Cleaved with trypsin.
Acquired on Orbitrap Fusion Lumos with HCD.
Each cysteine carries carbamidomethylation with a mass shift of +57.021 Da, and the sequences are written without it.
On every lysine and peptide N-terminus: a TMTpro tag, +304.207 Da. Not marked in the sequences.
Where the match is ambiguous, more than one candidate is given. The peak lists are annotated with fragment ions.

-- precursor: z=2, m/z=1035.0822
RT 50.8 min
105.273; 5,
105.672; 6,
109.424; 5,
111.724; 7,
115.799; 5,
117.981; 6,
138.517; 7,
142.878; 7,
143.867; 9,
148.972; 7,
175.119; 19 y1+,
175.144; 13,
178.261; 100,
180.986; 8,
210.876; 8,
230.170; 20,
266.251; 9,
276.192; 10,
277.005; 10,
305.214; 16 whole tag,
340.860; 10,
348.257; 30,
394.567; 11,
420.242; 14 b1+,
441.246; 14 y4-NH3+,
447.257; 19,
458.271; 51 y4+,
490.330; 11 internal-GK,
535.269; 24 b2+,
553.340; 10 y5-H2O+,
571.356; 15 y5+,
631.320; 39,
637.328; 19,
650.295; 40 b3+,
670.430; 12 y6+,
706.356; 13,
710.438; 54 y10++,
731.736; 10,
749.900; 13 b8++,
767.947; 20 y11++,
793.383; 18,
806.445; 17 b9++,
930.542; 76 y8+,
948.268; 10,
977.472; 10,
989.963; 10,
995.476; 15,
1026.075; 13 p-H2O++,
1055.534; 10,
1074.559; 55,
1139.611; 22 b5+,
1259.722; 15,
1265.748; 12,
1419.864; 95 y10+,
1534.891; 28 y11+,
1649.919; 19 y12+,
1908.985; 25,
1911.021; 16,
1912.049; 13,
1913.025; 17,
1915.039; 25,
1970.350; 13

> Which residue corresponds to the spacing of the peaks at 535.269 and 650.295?
A difference of 115.026 is observed; it matches asparagine (N) with deamidation, residue mass 115.027.

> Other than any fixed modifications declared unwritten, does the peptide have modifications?
Yes (deamidation on N3).

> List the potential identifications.
DDN(deam)GKPYVLPSVR
How sure: 0.99

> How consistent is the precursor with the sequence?
Referenced to the computed m/z of 1035.0798, the error is +2.3 ppm.

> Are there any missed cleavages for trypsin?
Zero.